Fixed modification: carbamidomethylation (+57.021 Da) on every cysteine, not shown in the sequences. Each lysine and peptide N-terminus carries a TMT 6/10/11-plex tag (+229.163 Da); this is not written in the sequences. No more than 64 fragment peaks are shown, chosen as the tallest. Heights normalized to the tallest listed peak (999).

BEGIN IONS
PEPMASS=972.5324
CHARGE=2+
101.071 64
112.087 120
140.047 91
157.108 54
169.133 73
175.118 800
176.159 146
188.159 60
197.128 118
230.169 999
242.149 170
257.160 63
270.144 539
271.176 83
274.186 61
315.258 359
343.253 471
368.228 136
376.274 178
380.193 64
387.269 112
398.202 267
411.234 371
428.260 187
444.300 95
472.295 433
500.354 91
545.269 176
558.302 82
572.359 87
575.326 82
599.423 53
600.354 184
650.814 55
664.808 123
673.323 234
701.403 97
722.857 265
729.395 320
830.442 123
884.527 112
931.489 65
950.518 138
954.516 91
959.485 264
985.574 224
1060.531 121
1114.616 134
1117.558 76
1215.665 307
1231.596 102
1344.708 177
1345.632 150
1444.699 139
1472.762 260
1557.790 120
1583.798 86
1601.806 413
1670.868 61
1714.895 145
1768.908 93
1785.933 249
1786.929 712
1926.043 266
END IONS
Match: IEQETETGNNVLLVR
Probability correct: 99%
Share of listed intensity explained: 59%
Cleavages seen: 14 of 14
Protein match: Vacuolar protein sorting-associated protein 51 homolog (NEMVEDRAFT_v1g123181, A7SLY1)
Residues: 267-281
Protein's organism: Nematostella vectensis
Neutral mass: 1943.050 Da
Annotated peaks: 101.071 (imm(Q)), 112.087 (imm(R-NH3)), 157.108 (y1-H2O), 175.118 (y1), 230.169 (tag ion), 257.160 (y2-NH3), 274.186 (y2), 315.258 (a1), 343.253 (b1), 387.269 (y3), 444.300 (a2), 472.295 (b2), 500.354 (y4), 572.359 (a3), 599.423 (y5), 600.354 (b3), 701.403 (a4), 729.395 (b4), 830.442 (b5), 884.527 (y8), 931.489 (a6), 959.485 (b6), 985.574 (y9), 1060.531 (b7), 1114.616 (y10), 1117.558 (b8), 1215.665 (y11), 1231.596 (b9), 1344.708 (y12), 1345.632 (b10), 1444.699 (b11), 1472.762 (y13), 1557.790 (b12), 1583.798 (y14-H2O), 1601.806 (y14), 1670.868 (b13)

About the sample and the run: In terms of species, the sample is from Nematostella vectensis. The sample: material: decellularized mesoglea (extracellular matrix). For digestion, trypsin was used. MS/MS acquired on Q Exactive.